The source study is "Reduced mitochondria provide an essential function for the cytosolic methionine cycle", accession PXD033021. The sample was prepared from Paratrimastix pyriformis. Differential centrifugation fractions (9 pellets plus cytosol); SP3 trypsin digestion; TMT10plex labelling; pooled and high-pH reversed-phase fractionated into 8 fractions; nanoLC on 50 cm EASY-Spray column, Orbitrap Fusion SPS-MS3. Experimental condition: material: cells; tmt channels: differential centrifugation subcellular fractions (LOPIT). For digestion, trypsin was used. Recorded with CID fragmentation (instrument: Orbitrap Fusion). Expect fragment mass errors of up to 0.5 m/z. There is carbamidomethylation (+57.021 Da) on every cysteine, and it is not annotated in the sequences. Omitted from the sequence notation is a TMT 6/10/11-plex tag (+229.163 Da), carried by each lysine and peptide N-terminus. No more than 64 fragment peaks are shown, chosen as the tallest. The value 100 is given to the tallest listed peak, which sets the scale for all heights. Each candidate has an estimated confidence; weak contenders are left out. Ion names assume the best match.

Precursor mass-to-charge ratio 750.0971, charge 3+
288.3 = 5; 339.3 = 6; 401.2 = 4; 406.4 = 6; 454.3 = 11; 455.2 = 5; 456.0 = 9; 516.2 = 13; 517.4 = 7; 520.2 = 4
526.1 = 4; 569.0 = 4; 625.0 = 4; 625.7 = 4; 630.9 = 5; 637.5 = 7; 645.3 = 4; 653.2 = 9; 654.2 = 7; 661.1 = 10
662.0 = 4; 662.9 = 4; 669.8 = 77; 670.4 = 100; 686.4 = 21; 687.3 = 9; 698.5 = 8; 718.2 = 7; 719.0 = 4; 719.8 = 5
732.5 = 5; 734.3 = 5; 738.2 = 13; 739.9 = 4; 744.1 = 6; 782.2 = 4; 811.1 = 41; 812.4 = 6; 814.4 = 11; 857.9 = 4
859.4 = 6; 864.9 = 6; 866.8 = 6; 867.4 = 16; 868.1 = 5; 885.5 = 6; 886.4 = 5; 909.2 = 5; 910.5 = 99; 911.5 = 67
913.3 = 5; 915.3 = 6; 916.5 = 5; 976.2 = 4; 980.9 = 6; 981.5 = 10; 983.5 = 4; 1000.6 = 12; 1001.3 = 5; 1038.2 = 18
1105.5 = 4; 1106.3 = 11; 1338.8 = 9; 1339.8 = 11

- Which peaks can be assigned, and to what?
  * 288.3 = y2 +LR
* 401.2 = y3 +L
* 516.2 = y4 +D
* 686.4 = y6 +GI
* 814.4 = y7 +Q
* 885.5 = y8 +A
* 1000.6 = y9 +D
* 1338.8 = y12 +PQL
* 669.8 = y12++
* 698.5 = b4
* 910.5 = b6 +IV
* 456.0 = b6++
* 625.0 = b9++ +PQL
* 981.5 = b16++
* 661.1 = y12-H2O++
* 867.4 = y8-H2O or b14++
* 687.3 = y6 isotope
* 911.5 = b6 isotope

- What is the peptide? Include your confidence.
  PLEEIVPQLDAQGIDLLR 99%